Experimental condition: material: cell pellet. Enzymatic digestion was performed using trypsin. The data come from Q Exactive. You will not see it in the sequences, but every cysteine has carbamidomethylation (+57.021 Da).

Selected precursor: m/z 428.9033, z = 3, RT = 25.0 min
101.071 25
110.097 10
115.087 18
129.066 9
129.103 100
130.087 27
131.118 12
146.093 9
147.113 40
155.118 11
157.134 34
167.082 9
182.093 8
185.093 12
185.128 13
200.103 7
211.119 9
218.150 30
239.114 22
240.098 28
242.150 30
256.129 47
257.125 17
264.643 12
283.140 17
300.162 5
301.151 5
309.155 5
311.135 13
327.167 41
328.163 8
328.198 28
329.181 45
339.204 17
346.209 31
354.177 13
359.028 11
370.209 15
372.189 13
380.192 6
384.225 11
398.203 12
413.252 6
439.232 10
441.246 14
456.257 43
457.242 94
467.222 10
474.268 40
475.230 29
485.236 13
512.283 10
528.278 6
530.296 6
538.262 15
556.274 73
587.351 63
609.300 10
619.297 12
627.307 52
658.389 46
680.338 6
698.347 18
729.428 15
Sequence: N(deam)GKPSAAALQQAK
Probability: 0.98
Modifications: deamidation on N1
Precursor mass error: +3.7 ppm
Matched intensity: 79%
Backbone bonds with an ion: 10 of 12
Protein match: Uncharacterized protein (HMPREF9195_01905, A0AA87TEF7)
Residues: 228-240
Observed mass: 1283.688 Da
Order not fixed by the main ion series: N1-K3
Peak identities: imm. Q 101.071 | y1-18 129.103 | y1-17 130.087 | y1 147.113 | int AL-28 157.134 | int PS-18 167.082 | int PS 185.093 | int AL 185.128 | int QA 200.103 | y2 218.150 | int LQ 242.150 | int PSA 256.129 | int QQ 257.125 | b3-18 283.140 | b3 301.151 | int PSAA 327.167 | int QQA 328.163 | y3-18 328.198 | y3-17 329.181 | y3 346.209 | a4 370.209 | b4-18 380.192 | int KPSA 384.225 | b4 398.203 | int ALQQ 441.246 | y4-18 456.257 | y4-17 457.242 | b5-18 467.222 | y4 474.268 | b5 485.236 | a6 528.278 | b6-18 538.262 | b6 556.274 | y5 587.351 | b7-18 609.300 | b7 627.307 | y6 658.389 | b8-18 680.338 | b8 698.347 | y7 729.428